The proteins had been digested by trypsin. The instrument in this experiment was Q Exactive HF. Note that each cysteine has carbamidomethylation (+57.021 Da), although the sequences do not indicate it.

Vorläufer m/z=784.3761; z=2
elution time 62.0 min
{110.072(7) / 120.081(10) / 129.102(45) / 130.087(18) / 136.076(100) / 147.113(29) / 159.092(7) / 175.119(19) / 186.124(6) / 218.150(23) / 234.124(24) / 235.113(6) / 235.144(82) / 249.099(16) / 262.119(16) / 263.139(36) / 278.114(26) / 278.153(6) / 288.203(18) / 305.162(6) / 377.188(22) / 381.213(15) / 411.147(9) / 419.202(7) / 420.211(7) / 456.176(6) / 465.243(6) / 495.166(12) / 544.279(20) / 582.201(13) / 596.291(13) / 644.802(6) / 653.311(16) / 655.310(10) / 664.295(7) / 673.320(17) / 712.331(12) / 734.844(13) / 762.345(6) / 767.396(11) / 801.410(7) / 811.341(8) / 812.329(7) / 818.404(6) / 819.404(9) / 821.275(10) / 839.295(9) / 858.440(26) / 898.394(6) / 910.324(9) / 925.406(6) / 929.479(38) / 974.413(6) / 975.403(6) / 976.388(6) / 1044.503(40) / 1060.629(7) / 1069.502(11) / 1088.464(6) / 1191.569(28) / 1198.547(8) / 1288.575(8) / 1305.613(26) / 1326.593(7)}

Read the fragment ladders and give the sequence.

The precursor's neutral mass is 1566.738 Da, given m/z 784.3761 and charge 2+.

Start at 19.018 (water plus a proton) and follow the y series from the C-terminus:
y1 147.113: +128.095 = K
y2 218.150: +71.037 = A
y3 381.213: +163.063 = Y
y4 544.279: +163.066 = Y
y5 673.320: +129.041 = E
y6 801.410: +128.090 = K
y7 858.440: +57.030 = G
y8 929.479: +71.039 = A
y9 1044.503: +115.024 = D
y10 1191.569: +147.066 = F
y11 1305.613: +114.044 = N
The whole peptide (MH+) lies 262.13 above the last y ion, matching perhaps V + Y (order unknown)

Beginning at a proton (1.007), read the b ions from the N-terminus:
b2 263.139: +262.132 = perhaps V + Y (order unknown)
b3 377.188: +114.049 = N

The steps fix <gap 262.132>NFDAGKEYYAK, where a mass stands for residues that they leave open.

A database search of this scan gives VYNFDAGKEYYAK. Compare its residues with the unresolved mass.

VY weighs 262.132, for the gap of 262.132.
The whole peptide comes to 1566.735 Da, against 1566.738 measured.

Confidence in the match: 0.99
Matched peaks:
* 120.081 = immonium F
* 129.102 = y1-H2O
* 130.087 = y1-NH3
* 136.076 = immonium Y
* 147.113 = y1
* 186.124 = int(GK)
* 218.150 = y2
* 234.124 = int(NF-CO)
* 235.144 = a2
* 262.119 = int(NF)
* 263.139 = b2
* 278.114 = int(YN)
* 377.188 = b3
* 381.213 = y3
* 456.176 = int(EYY)
* 465.243 = y8 2+
* 544.279 = y4
* 596.291 = y10 2+
* 644.802 = y11-NH3 2+
* 653.311 = y11 2+
* 655.310 = y5-H2O
* 673.320 = y5
* 734.844 = y12 2+
* 801.410 = y6
* 858.440 = y7
* 929.479 = y8
* 1044.503 = y9
* 1191.569 = y10
* 1288.575 = y11-NH3
* 1305.613 = y11